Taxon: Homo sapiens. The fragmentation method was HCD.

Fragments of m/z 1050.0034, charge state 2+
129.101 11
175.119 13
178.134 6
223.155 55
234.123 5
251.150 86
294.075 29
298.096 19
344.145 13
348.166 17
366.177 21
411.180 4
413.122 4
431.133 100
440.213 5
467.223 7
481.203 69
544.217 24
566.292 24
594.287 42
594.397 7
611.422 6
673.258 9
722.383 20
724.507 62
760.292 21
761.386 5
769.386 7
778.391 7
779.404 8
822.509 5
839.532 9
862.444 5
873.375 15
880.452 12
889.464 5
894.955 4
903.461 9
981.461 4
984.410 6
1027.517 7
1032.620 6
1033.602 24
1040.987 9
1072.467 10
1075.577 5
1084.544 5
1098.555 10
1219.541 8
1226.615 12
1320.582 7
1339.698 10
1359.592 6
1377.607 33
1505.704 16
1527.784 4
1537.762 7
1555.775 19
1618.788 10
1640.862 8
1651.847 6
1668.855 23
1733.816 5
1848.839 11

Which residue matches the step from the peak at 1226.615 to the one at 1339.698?
The interval measures 113.083 and matches leucine or isoleucine (L/I), residue mass 113.084.

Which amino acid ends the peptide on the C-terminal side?
Aspartate, i.e. D.

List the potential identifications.
* HLDDLKGTFAQLSELHC[+57.0215]D [99%]

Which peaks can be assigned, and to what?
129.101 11 ?
175.119 13 ?
178.134 6 ?
223.155 55 a2
234.123 5 ?
251.150 86 b2
294.075 29 y2
298.096 19 internal HC[+57.0215]
344.145 13 internal LDD
348.166 17 b3-H2O
366.177 21 b3
411.180 4 internal LHC[+57.0215]
413.122 4 y3-H2O
431.133 100 y3
440.213 5 ?
467.223 7 internal SELH
481.203 69 b4
544.217 24 y4
566.292 24 a5
594.287 42 b5
594.397 7 ?
611.422 6 ?
673.258 9 y5
722.383 20 b6
724.507 62 ?
760.292 21 y6
761.386 5 b7-H2O
769.386 7 b14-H2O^2
778.391 7 b14^2
779.404 8 b7
822.509 5 ?
839.532 9 ?
862.444 5 b8-H2O
873.375 15 y7
880.452 12 b8
889.464 5 ?
894.955 4 b16-NH3^2
903.461 9 b16^2
981.461 4 y17^2
984.410 6 y8-NH3
1027.517 7 b9
1032.620 6 ?
1033.602 24 ?
1040.987 9 parent-H2O^2
1072.467 10 y9
1075.577 5 ?
1084.544 5 ?
1098.555 10 b10
1219.541 8 y10
1226.615 12 b11
1320.582 7 y11
1339.698 10 b12
1359.592 6 y12-H2O
1377.607 33 y12
1505.704 16 y13
1527.784 4 a14
1537.762 7 b14-H2O
1555.775 19 b14
1618.788 10 y14
1640.862 8 a15
1651.847 6 ?
1668.855 23 b15
1733.816 5 y15
1848.839 11 y16

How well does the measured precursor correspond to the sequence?
Theoretical m/z = 1049.9968, thus error = +6.3 ppm.

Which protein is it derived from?
Hemoglobin subunit gamma-2 (HBG2, P69892), residues 78 to 95 (not unique: other genes encoding it, 1).

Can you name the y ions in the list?
y2, y3, y4, y5, y6, y7, y9, y10, y11, y12, y13, y14, y15, y16 and y17.